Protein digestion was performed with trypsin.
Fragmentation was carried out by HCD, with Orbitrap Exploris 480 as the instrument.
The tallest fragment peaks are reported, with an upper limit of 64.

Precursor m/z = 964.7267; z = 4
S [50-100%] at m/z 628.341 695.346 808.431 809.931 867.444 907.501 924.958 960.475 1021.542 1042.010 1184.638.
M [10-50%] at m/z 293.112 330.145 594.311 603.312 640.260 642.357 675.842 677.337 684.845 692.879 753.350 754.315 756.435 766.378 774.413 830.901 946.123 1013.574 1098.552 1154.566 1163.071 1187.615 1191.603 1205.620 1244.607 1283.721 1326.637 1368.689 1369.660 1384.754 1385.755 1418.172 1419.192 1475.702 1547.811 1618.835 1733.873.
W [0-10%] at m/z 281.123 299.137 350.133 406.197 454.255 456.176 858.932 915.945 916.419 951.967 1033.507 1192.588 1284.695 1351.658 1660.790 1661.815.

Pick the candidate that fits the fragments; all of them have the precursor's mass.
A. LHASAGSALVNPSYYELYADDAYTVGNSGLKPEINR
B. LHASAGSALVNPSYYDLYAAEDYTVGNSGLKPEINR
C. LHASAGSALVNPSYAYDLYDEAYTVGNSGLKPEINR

The answer is A. Matched b and y fragment ions: 32 for A, 24 for B and 25 for C.

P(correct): 99%
Identified fragments: 281.12 (int. NPS-H2O); 293.11 (int. YE); 299.14 (int. NPS); 350.13 (int. YAD); 406.20 (int. YEL); 454.26 (b10++); 456.18 (int. YYE); 594.31 (b13-H2O++); 603.31 (b13++); 628.34 (y5+); 640.26 (int. PSYYE); 642.36 (y12++); 675.84 (b14-H2O++); 677.34 (b8-H2O+); 684.85 (b14++); 692.88 (y13++); 695.35 (b8+); 753.35 (int. PSYYEL); 756.44 (y6+); 766.38 (b15++); 774.41 (y14++); 808.43 (b9+); 809.93 (y15++); 830.90 (b16++); 858.93 (y16-NH3++); 867.44 (y16++); 907.50 (b10+); 915.95 (y17-H2O++); 924.96 (y17++); 951.97 (y18-NH3++); 960.48 (y18++); 1013.57 (y9+); 1021.54 (b11+); 1042.01 (y19++); 1098.55 (y20++); 1154.57 (y21-NH3++); 1163.07 (y21++); 1184.64 (y11+); 1187.62 (b13-H2O+); 1205.62 (b13+); 1244.61 (y22++); 1351.66 (b14-NH3+); 1368.69 (b14+); 1369.66 (y24++); 1384.75 (y13+); 1385.76 (y13+ isotope); 1418.17 (y25++); 1547.81 (y14+); 1660.79 (b16+); 1733.87 (y16+)